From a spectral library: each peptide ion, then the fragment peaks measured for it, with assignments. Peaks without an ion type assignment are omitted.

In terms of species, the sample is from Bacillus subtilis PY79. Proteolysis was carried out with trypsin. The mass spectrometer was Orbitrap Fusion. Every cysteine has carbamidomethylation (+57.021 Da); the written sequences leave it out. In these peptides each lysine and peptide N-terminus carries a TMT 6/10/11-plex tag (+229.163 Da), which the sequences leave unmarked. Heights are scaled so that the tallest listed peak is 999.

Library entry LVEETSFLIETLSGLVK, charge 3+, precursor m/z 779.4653
120.081 / 405 <imm. F>
187.144 / 38 <int(TL-CO)>
199.181 / 50 <int(LI-CO)>
215.140 / 40 <int(TL)>
227.176 / 26 <int(LI)>
230.171 / 263 <tag ion>
233.165 / 19 <int(FL-CO)>
243.134 / 57 <int(IE)>
258.145 / 25 <int(LSG)>
261.160 / 18 <int(FL)>
315.260 / 25 <a1>
343.255 / 84 <b1>
359.249 / 19 <y1-NH3>
376.277 / 684 <y1>
442.324 / 99 <b2>
475.346 / 549 <y2>
571.367 / 135 <b3>
588.430 / 180 <y3>
645.452 / 494 <y4>
672.416 / 18 <a4>
700.411 / 211 <b4>
732.484 / 631 <y5>
773.463 / 18 <p-H2O^3>
783.446 / 58 <b5-H2O>
801.459 / 194 <b5>
845.568 / 136 <y6>
860.492 / 37 <a6>
870.479 / 999 <b6-H2O>
888.490 / 682 <b6>
946.618 / 90 <y7>
1007.563 / 134 <a7>
1017.549 / 740 <b7-H2O>
1035.558 / 933 <b7>
1075.656 / 44 <y8>
1148.643 / 874 <b8>
1261.726 / 60 <b9>
1390.766 / 35 <b10>
Confidence in the match: 99%

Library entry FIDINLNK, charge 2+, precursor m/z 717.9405
230.170 / 749 <tag ion>
349.243 / 179 <a1>
376.276 / 264 <y1>
377.239 / 305 <b1>
490.321 / 435 <b2>
603.405 / 157 <y3>
605.351 / 787 <b3>
709.429 / 117 <p-NH3^2>
830.530 / 298 <y5>
832.480 / 298 <b5>
945.558 / 331 <b6>
1058.643 / 235 <y7>
1434.875 / 999 <p>
Confidence in the match: 99%

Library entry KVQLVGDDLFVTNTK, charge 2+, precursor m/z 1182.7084
230.170 / 999 <tag ion>
376.277 / 261 <y1>
477.325 / 245 <y2>
559.435 / 253 <a1>
574.342 / 44 <y3-NH3>
587.430 / 782 <b1>
591.368 / 262 <y3>
599.884 / 59 <b7^2>
648.387 / 32 <b8-H2O^2>
657.397 / 406 <b8^2>
658.503 / 144 <a2>
686.499 / 235 <b2>
692.416 / 415 <y4>
713.940 / 193 <b9^2>
786.562 / 127 <a3>
787.472 / 75 <b10^2>
791.484 / 178 <y5>
814.558 / 555 <b3>
899.646 / 225 <a4>
927.642 / 434 <b4>
938.554 / 106 <y6>
998.715 / 96 <a5>
1026.711 / 238 <b5>
1051.638 / 140 <y7>
1083.733 / 60 <b6>
1166.665 / 112 <y8>
1198.758 / 199 <b7>
1313.786 / 348 <b8>
1338.714 / 105 <y10>
1398.869 / 28 <a9>
1426.872 / 88 <b9>
1545.937 / 114 <a10>
1573.945 / 84 <b10>
Confidence in the match: 99%

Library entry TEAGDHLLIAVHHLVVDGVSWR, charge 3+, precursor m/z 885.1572
110.071 / 366 <imm. H>
175.119 / 110 <y1>
230.170 / 502 <tag ion>
251.150 / 68 <int(HL)>
331.218 / 41 <b1>
604.322 / 447 <y5>
703.348 / 501 <b5>
719.350 / 50 <y6>
812.411 / 208 <a6>
818.420 / 81 <y7>
840.406 / 999 <b6>
917.486 / 192 <y8>
925.496 / 87 <a7>
953.492 / 572 <b7>
1030.570 / 238 <y9>
1038.582 / 50 <a8>
1066.578 / 500 <b8>
1167.632 / 195 <y10>
1179.661 / 233 <b9>
1250.698 / 168 <b10>
1304.698 / 105 <y11>
1349.758 / 55 <b11>
1486.831 / 50 <b12>
Confidence in the match: 90%

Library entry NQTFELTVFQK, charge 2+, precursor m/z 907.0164
120.081 / 64 <imm. F>
230.171 / 999 <tag ion>
277.119 / 54 <int(FE)>
316.219 / 121 <a1>
344.214 / 394 <b1>
376.277 / 360 <y1>
378.168 / 32 <int(TFE)>
444.278 / 178 <a2>
472.273 / 329 <b2>
486.325 / 32 <y2-H2O>
487.310 / 52 <y2-NH3>
504.336 / 245 <y2>
545.326 / 141 <a3>
555.309 / 51 <b3-H2O>
573.321 / 353 <b3>
651.405 / 488 <y3>
692.395 / 166 <a4>
702.376 / 43 <b4-H2O>
720.390 / 255 <b4>
750.473 / 192 <y4>
821.437 / 210 <a5>
832.407 / 74 <b5-NH3>
849.432 / 745 <b5>
851.521 / 211 <y5>
898.506 / 40 <p-NH3^2>
934.521 / 75 <a6>
945.491 / 44 <b6-NH3>
962.515 / 387 <b6>
964.604 / 113 <y6>
1035.568 / 45 <a7>
1045.552 / 252 <b7-H2O>
1063.563 / 377 <b7>
1093.646 / 77 <y7>
1134.636 / 43 <a8>
1144.620 / 187 <b8-H2O>
1162.630 / 123 <b8>
1240.716 / 84 <y8>
1292.682 / 33 <b9-NH3>
1309.701 / 65 <b9>
1341.761 / 75 <y9>
Confidence in the match: 99%

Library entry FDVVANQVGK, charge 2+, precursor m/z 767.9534
230.171 / 698 <tag ion>
243.109 / 34 <int(NQ)>
314.147 / 29 <int(ANQ)>
349.245 / 93 <a1>
376.277 / 150 <y1>
377.240 / 109 <b1>
433.299 / 366 <y2>
492.267 / 999 <b2>
532.367 / 196 <y3>
563.341 / 110 <a3>
591.336 / 497 <b3>
643.400 / 53 <y4-NH3>
660.426 / 101 <y4>
662.409 / 62 <a4>
690.405 / 407 <b4>
733.449 / 23 <a5>
757.443 / 47 <y5-NH3>
761.442 / 238 <b5>
774.470 / 163 <y5>
845.507 / 329 <y6>
847.491 / 38 <a6>
875.486 / 235 <b6>
944.577 / 148 <y7>
975.548 / 78 <a7>
1003.544 / 233 <b7>
1043.645 / 131 <y8>
1102.612 / 96 <b8>
1158.670 / 77 <y9>
Confidence in the match: 99%